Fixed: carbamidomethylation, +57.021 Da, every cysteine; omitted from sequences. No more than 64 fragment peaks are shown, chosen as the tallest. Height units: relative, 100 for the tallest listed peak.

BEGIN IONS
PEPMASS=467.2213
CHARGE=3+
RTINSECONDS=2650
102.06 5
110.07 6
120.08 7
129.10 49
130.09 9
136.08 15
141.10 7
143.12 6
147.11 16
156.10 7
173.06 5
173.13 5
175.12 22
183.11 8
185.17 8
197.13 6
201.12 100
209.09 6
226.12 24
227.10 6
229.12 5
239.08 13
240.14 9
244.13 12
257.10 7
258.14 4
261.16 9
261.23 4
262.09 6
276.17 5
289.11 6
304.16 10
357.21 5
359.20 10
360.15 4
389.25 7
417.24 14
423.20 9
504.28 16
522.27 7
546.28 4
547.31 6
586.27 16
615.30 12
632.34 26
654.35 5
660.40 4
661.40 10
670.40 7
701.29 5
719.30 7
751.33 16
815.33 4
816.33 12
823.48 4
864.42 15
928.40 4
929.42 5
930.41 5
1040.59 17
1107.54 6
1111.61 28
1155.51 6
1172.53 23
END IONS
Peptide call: DIDKLNDYM[Oxidation]TR 99%
Modified residues: oxidation on M9
Precursor mass error: -2.0 ppm
Bond coverage: 7 of 10
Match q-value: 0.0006
Protein: Cilia- and flagella-associated protein 43 (Dmel\CG17687, Q9VU57)
Protein's organism: Drosophila melanogaster
Precursor neutral mass: 1398.642 Da
Residues whose order the peaks leave open: D1-I2, D3-L5
Ions assigned: 136.08 [imm. Y], 175.12 [y1], 201.12 [a2], 229.12 [b2], 276.17 [y2], 357.21 [internal-IDK], 359.20 [y3-CH4SO], 423.20 [y3], 522.27 [y4-CH4SO], 586.27 [y4], 701.29 [y5], 751.33 [y6-CH4SO], 815.33 [y6], 864.42 [y7-CH4SO], 1107.54 [y9-CH4SO]

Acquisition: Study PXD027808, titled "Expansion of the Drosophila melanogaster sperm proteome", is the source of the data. Sample: Drosophila melanogaster. Enzyme used for proteolysis: trypsin. The peptides were measured on Q Exactive.